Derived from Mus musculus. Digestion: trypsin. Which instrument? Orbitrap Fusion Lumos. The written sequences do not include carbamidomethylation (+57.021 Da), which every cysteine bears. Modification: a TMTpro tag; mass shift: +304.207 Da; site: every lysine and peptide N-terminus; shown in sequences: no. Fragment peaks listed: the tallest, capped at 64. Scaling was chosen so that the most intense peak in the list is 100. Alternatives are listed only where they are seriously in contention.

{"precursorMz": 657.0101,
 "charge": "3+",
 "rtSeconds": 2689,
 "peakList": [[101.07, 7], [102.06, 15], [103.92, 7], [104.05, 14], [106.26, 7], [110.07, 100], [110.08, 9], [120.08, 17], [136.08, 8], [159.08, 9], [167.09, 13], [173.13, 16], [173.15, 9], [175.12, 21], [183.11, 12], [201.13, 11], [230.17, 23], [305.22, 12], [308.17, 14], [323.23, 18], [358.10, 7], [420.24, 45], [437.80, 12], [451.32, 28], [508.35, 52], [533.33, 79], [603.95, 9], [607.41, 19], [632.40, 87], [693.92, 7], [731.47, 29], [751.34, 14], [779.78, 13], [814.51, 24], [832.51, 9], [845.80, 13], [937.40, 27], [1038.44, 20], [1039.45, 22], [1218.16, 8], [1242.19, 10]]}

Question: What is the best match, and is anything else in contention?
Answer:
1) DIVVTVTGENMEAMR (near certain)

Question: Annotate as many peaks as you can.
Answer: {"175.12": "y1 +R", "937.40": "y8", "1038.44": "y9 +T", "420.24": "b1 +D", "533.33": "b2 +I", "632.40": "b3 +V", "731.47": "b4 +V", "832.51": "b5 +T", "814.51": "b5-H2O", "159.08": "int. TG", "173.13": "int. VT-CO", "183.11": "int. VT-H2O", "201.13": "int. VT", "102.06": "imm E", "104.05": "imm M", "305.22": "tag ion", "1039.45": "y9 iso1"}

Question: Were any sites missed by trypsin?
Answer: Zero missed sites.